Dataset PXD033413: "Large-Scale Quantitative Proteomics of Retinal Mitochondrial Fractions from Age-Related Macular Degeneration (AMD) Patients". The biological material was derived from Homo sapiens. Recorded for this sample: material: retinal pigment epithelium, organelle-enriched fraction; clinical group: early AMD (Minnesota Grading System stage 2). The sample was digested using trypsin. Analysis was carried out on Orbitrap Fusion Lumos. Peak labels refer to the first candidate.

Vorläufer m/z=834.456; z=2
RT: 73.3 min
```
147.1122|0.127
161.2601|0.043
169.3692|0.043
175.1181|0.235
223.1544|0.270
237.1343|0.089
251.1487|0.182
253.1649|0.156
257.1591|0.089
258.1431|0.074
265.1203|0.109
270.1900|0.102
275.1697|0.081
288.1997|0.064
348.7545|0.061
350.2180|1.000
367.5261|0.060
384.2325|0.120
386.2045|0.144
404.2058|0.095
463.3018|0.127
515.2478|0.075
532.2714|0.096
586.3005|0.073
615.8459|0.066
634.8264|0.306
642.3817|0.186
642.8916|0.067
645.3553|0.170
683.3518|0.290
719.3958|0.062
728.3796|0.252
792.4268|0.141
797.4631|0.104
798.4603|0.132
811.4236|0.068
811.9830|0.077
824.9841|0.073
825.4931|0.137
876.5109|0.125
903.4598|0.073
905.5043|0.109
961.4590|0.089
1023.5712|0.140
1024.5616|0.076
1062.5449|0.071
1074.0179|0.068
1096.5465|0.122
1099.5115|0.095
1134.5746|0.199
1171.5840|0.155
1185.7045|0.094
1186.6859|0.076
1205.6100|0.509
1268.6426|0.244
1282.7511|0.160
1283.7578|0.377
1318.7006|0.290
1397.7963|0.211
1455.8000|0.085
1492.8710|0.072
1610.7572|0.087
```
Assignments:
| m/z | ion |
|---|---|
| 147.11 | y1 +K |
| 275.17 | y2 +Q |
| 532.27 | y4 +QE |
| 645.36 | y5 +L |
| 792.43 | y6 +F |
| 905.50 | y7 +L |
| 1134.57 | y9 +ND |
| 1205.61 | y10 +A |
| 1318.70 | y11 +I |
| 728.38 | y12++ +H |
| 350.22 | b3 +IVH |
| 463.30 | b4 +I |
| 1023.57 | b9 |
| 257.16 | y2-H2O |
| 258.14 | y2-NH3 |
| 386.20 | y3-H2O |
| 515.25 | y4-NH3 |
Proposed sequence: IVHIANDLFLQEQK (99%)
Modified residues: none
Elemental formula: C76H122N20O22
Monoisotopic mass: 1666.9043 Da
Explained intensity: 39%
Cleavages seen: 10 of 13
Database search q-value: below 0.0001
Species: Homo sapiens
Precursor neutral mass: 1666.897 Da